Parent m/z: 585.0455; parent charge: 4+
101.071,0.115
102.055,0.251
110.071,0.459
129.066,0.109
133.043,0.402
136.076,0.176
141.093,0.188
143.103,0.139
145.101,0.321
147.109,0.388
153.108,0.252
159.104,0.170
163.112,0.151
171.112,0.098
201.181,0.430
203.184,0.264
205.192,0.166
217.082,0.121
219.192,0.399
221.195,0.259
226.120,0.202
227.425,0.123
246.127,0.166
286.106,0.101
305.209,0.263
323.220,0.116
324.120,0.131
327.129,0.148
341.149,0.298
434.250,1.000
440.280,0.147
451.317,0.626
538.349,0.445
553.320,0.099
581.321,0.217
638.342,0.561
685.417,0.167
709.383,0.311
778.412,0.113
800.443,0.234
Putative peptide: (+304.21)-EFGASEC(+57.02)INPQDFSK(+304.21)
Chance of being right: 99%
Modified residues: an iTRAQ 8-plex tag on the N-terminus, carbamidomethylation on C7 and an iTRAQ 8-plex tag on K15
Chemical formula: C88[13C]14H157N25[15N]2O33S
Calculated monoisotopic mass: 2336.1568 Da
Mass error: -1.7 ppm
Explained intensity: 44%
Neutral mass: 2336.153 Da
Labelled peaks:
- y1, 451.317
- y2, 538.349
- y3, 685.417
- y4, 800.443
- b1, 434.250
- b2, 581.321
- b3, 638.342
- b4, 709.383
- immonium Q, 101.071
- immonium E, 102.055
- immonium C(cam), 133.043
- intact tag, 305.209

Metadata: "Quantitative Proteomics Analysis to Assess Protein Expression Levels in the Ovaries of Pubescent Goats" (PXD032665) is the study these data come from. The sample comes from Capra hircus. Sample details: strain: Anhui white goat; material: ovary; itraq mix: prepubertal and pubertal ovaries. For digestion, trypsin was used. Data acquired on Q Exactive HF.